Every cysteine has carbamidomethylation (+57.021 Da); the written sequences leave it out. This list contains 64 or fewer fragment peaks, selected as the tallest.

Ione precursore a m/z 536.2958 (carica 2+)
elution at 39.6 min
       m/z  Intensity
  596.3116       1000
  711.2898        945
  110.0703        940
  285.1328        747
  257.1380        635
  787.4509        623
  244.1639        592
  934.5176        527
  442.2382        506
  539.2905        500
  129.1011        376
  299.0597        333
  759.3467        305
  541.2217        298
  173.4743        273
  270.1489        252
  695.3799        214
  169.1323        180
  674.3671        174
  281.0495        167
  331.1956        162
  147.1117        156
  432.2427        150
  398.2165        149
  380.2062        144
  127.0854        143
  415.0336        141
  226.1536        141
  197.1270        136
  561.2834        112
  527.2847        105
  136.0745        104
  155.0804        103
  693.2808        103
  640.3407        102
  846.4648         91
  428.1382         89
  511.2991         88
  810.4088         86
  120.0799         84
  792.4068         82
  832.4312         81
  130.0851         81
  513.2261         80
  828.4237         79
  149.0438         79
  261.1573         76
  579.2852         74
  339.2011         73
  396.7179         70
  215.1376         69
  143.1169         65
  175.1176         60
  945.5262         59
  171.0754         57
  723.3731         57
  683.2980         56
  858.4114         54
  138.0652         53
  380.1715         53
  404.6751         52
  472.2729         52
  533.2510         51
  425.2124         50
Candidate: HFLIETSPK
Reliability: 0.99
Lower-ranked matches: none
Modifications: none
Chemical formula: C50H78N12O14
Monoisotopic mass: 1070.5760 Da
Protein match: Tensin-1 isoform X3 (ROHU_023035, A0A498MRY7)
Species: Labeo rohita
Measured neutral mass: 1070.577 Da
Order not fixed by the main ion series: none
Explained peaks: 110.07 imm(H); 120.08 imm(F); 129.10 y1-H2O; 130.09 y1-NH3; 147.11 y1; 226.15 y2-H2O; 244.16 y2; 257.14 a2; 261.16 FL internal; 285.13 b2; 331.20 y3; 380.21 b3-H2O; 398.22 b3; 432.24 y4; 511.30 b4; 527.28 parent-H2O++; 561.28 y5; 640.34 b5; 674.37 y6; 723.37 b6-H2O; 787.45 y7; 810.41 b7-H2O; 828.42 b7; 934.52 y8

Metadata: The sample derives from Labeo rohita. SDS lysis, FASP trypsin digestion, C18 tip cleanup; 1 ug peptides on Easy-nLC 1200 with Orbitrap Fusion, 120 min gradient, DDA, label-free quantification. Recorded for this sample: material: intestine tissue; treatment: vehicle (PBS injection); time: 48 hours post infection. The protein sample was treated with trypsin for digestion. Instrument: Orbitrap Fusion (fragmentation by HCD).